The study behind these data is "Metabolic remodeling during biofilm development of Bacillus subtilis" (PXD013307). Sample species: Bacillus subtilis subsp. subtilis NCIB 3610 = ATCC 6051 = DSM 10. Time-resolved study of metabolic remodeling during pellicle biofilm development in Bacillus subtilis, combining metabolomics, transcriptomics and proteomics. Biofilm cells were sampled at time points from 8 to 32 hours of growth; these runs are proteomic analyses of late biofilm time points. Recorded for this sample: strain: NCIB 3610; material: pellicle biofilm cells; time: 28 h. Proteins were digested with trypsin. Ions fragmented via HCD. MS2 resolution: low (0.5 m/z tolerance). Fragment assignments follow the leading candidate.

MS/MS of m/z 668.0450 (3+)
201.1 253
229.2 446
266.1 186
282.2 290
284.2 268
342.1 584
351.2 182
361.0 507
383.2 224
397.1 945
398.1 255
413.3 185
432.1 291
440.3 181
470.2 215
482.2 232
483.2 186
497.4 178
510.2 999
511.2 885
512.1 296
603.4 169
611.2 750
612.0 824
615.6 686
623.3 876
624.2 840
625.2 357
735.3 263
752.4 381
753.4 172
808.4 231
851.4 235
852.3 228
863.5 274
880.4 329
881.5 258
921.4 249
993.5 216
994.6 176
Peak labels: y3 = 383.2; y7 = 752.4; y8 = 880.4; y9 = 993.5; y9(2+) = 497.4; y11(2+) = 611.2; y17(3+) = 615.6; y7-NH3 = 735.3; y7 M+1 = 753.4
Peptide: SAPALDIIPMLQQLGAHVK (prob. 0.90)
Modifications: none
Formula: C90H152N24O25S
Precursor mass error: +2.5 ppm
Backbone bonds with an ion: 6 of 18
From protein: UDP-glucose 6-dehydrogenase TuaD (tuaD, O32271)